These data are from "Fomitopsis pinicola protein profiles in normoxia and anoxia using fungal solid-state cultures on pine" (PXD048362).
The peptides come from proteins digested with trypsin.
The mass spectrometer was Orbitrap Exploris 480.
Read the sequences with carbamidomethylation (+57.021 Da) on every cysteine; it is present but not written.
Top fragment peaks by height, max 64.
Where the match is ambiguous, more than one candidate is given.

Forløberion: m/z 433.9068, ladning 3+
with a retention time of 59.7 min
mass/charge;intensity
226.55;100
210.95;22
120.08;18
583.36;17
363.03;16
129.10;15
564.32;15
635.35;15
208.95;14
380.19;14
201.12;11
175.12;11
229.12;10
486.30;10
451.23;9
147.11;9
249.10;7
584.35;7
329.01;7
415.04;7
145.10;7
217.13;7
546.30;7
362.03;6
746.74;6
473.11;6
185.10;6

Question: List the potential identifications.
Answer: EHLALTAEFLR (0.99)

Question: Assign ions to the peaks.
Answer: 120.08: imm(F), 175.12: y1, 249.10: b2-H2O, 380.19: b3, 451.23: b4, 546.30: b5-H2O, 564.32: b5, 635.35: y5

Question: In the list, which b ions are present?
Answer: b3, b4 and b5.

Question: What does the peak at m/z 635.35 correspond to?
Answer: The ion at m/z 635.35 is y5, corresponding to the last 5 residues (AEFLR), charge 1+.

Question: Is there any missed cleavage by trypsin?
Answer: No site was missed.

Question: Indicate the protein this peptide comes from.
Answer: Cytochrome b-c1 complex subunit 2, mitochondrial (FOMPIDRAFT_1023992, S8E5T2, Fomitopsis schrenkii), residues 96 to 106.